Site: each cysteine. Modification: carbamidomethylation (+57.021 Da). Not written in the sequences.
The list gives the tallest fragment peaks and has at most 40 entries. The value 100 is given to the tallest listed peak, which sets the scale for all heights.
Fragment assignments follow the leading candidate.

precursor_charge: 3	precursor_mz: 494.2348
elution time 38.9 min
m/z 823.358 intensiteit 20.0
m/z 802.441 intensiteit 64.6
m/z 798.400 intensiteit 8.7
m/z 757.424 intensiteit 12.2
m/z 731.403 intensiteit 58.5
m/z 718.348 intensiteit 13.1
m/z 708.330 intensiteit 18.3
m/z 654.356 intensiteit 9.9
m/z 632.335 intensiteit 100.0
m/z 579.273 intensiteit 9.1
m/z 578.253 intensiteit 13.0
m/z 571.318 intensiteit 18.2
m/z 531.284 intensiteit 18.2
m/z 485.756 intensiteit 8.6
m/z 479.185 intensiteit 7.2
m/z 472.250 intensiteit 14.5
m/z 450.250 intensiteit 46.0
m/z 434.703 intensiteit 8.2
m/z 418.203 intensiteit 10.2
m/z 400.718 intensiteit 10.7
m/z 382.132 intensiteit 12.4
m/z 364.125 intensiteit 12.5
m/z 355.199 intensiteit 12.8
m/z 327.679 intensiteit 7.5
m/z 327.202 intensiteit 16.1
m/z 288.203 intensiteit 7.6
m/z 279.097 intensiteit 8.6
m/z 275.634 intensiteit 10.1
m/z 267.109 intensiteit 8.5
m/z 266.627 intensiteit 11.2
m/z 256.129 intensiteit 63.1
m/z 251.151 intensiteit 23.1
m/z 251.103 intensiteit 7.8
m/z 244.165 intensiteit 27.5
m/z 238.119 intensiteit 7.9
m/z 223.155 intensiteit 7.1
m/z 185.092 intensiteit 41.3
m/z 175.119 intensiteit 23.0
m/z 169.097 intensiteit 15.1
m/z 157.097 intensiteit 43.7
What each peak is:
244.165  y2
472.250  y4
571.318  y5
718.348  y6
267.109  b2
382.132  b3
479.185  b4
578.253  b5
654.356  y6-CH4SO
364.125  b3-H2O
Assignment: EHDPVGQM(ox)VNNPK
Certainty: fairly confident, 90%
Chemical formula: C61H97N19O22S | Monoisotopic mass: 1479.6776 Da | Precursor error: +3.3 ppm | Intensity explained: 16% | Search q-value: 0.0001 | Source protein: Exportin-2 (Cse1l, G3HES3) | Location: 913-925 | Protein's organism: Cricetulus griseus | Neutral mass: 1479.683 Da
Apparently also in the isolation window: SPAVTLNER, charge 2, m/z 493.77; its peaks: y1 175.119, b2 185.092, b3 256.129, b4 355.199, y3 418.203, y4 531.284, y5 632.335, y6 731.403, y7 802.441

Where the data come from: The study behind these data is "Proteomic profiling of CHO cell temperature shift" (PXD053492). The biological material was derived from Cricetulus griseus. Conditions of this sample: strain: CHO-K1 (monoclonal antibody producing); material: cells; medium: SFM-II; treatment: 37 °C (no shift). The protein sample was treated with trypsin for digestion. Run on Orbitrap Eclipse, fragmented with HCD.